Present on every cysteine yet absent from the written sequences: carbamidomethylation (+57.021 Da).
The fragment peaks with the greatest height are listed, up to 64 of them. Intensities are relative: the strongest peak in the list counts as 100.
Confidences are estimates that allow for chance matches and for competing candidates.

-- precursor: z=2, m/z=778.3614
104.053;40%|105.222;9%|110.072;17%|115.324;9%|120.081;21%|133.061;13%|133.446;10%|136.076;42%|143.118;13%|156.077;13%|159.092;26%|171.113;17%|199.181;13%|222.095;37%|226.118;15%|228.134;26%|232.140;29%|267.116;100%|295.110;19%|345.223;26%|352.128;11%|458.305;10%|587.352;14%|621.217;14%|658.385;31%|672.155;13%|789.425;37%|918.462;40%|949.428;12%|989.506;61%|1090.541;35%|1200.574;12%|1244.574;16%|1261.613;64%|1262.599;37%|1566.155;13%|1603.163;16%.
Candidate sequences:
* MYGNTAEMAEILGR, probability 0.90
Chemical formula: C65H106N18O22S2 | Calculated monoisotopic mass: 1554.7170 Da | Mass error: -5.7 ppm | Share of listed intensity explained: 65% | Bonds covered: 11 of 13 | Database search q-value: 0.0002
Peak identities: 104.053 [M immonium]; 136.076 [Y immonium]; 143.118 [int(LG-CO)]; 171.113 [int(LG)]; 232.140 [y2]; 267.116 [a2]; 295.110 [b2]; 345.223 [y3]; 352.128 [b3]; 458.305 [y4]; 587.352 [y5]; 658.385 [y6]; 789.425 [y7]; 918.462 [y8]; 989.506 [y9]; 1090.541 [y10]; 1244.574 [y12-NH3]; 1261.613 [y12]

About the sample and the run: The sample was digested using trypsin. Run on Q Exactive HF, fragmented with HCD.